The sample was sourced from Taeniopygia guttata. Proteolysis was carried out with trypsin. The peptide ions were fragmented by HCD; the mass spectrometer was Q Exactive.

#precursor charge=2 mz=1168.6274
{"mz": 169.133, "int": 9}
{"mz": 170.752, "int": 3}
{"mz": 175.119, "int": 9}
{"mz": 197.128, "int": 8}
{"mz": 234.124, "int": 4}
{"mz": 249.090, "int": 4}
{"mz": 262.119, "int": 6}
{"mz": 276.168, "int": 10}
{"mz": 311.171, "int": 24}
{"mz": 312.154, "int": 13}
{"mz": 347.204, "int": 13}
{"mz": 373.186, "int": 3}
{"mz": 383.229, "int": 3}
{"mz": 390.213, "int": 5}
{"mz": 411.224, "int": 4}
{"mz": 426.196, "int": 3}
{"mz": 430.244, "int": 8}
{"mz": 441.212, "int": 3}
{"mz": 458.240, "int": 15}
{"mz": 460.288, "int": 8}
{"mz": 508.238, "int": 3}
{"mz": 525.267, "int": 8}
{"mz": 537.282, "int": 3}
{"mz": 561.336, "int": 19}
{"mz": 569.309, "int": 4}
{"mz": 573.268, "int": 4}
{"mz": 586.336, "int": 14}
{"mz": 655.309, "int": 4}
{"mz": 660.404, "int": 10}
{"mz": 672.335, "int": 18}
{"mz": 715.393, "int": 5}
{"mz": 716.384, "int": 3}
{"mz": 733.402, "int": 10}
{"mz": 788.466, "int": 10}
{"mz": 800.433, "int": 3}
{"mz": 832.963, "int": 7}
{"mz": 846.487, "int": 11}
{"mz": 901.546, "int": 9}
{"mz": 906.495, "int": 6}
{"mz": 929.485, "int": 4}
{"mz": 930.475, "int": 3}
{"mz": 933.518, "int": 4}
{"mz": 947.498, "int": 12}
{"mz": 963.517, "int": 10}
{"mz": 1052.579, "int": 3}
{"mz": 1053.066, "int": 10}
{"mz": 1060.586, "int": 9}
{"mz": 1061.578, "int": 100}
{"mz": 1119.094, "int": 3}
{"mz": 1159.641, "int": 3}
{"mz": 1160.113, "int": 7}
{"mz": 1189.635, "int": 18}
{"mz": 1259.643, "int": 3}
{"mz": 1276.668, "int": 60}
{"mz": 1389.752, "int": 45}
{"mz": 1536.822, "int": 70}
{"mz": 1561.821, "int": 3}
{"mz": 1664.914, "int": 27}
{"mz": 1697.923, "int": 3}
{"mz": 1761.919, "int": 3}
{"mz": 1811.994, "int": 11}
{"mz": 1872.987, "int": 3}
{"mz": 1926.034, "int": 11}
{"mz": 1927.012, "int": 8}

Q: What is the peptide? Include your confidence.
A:
  VDPVNFKFLSQC[Carbamidomethyl]LQVTLATR (0.98)

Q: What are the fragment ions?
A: y1 175.119; y2 276.168; y3 347.204; y4 460.288; y5 561.336; y6 660.404; y7 788.466; y8 901.546; y9 1061.578; y10 1189.635; y11 1276.668; y12 1389.752; y13 1536.822; y14 1664.914; y14++ 832.963; y15 1811.994; y15++ 906.495; y16 1926.034; y16++ 963.517; y19++ 1119.094; b3 312.154; b4 411.224; b5 525.267; b6 672.335; b7 800.433; b8 947.498; b9 1060.586; y11-NH3 1259.643; y18-H2O++ 1052.579; y18-NH3++ 1053.066; b5-NH3 508.238; b6-NH3 655.309; b8-H2O 929.485; b8-NH3 930.475; a4 383.229; precursor-NH3++ 1160.113; internal PV-CO 169.133; internal PV 197.128; internal NF-CO 234.124; internal NF 262.119; internal PVN 311.171; internal NFK 390.213; internal DPVN 426.196; internal PVNF 458.240; internal NFKF 537.282; internal PVNFK 586.336; internal PVNFKF 733.402